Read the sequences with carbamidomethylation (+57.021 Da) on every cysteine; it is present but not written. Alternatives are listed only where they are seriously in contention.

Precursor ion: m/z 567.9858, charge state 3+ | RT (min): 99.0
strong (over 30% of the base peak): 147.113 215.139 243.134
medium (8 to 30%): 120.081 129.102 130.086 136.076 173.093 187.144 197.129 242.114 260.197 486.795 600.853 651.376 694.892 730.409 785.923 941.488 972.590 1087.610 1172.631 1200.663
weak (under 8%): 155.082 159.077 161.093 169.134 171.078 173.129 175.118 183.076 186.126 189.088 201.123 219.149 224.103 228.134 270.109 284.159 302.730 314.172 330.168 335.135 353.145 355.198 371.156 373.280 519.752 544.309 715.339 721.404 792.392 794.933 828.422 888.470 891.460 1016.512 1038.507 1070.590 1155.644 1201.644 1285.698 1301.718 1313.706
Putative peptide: LEASTIDTERVNLLK [confident, 99%]
Mods: none
Molecular formula: C73H128N20O26
Theoretical neutral mass: 1700.9309 Da
Mass error: +2.8 ppm
Explained intensity: 65%
Protein match: Cytochrome b-c1 complex subunit 1, mitochondrial (ucr-1, P98080)
Identified fragments: 215.14: a2, 243.13: b2, 147.11: y1, 1087.61: y9, 730.41: y13^2+, 129.10: y1-H2O, 130.09: y1-NH3, 260.20: y2, 694.89: y12^2+, 651.38: y11^2+, 187.14: y3^2+, 972.59: y8, 600.85: y10^2+, 785.92: y14-H2O^2+, 486.80: y8^2+, 794.93: y14^2+, 189.09: internal ST, 314.17: b3, 159.08: internal AS, 330.17: internal TID, 721.40: y13-H2O^2+, 171.08: internal ST-H2O, 1070.59: y9-NH3, 228.13: internal NL, 373.28: y3, 161.09: internal ST-CO, 544.31: y9^2+

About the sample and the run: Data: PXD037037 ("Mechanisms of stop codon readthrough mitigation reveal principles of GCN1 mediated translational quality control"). Species in the dataset: Caenorhabditis elegans and Homo sapiens. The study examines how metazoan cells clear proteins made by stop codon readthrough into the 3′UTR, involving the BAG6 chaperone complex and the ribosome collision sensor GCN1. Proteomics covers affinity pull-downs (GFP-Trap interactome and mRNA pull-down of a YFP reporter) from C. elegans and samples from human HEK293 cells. The protease used was trypsin. The measurements used Q Exactive HF as the mass spectrometer and HCD for fragmentation.